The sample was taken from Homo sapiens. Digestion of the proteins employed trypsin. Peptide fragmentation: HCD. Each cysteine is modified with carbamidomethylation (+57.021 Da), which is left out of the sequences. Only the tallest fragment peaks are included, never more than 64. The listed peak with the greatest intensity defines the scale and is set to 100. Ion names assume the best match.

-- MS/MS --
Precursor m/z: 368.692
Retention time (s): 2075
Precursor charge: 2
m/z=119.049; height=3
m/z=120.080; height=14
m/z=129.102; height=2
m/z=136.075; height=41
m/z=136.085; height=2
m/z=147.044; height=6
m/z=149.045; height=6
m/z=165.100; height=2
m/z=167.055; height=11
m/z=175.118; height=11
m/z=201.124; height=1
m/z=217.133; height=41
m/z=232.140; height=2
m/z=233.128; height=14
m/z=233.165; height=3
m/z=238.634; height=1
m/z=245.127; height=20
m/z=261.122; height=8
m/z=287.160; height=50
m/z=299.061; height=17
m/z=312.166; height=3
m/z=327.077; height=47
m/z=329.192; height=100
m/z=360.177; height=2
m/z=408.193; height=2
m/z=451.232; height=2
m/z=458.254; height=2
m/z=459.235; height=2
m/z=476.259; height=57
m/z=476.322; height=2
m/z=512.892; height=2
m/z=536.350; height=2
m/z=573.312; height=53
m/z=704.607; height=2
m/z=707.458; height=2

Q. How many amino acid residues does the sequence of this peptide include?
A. Its length is 6 residues.

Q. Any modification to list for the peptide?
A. No modifications to list.

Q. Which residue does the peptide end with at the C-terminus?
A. R, that is, arginine.

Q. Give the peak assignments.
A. y1 +R = 175.118 | y2 +G = 232.140 | y3 +P = 329.192 | y4 +F = 476.259 | y4++ = 238.634 | y5 +P = 573.312 | y5++ = 287.160 | b2 +YP = 261.122 | b3 +F = 408.193 | y3-NH3 = 312.166 | y4-NH3 = 459.235 | a2 = 233.128 | precursor-NH3++ = 360.177 | PF-CO internal = 217.133 | PF internal = 245.127 | imm F = 120.080 | imm Y = 136.075

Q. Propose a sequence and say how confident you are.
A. YPFPGR
Estimated probability: 99%

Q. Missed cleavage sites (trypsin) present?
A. No, none.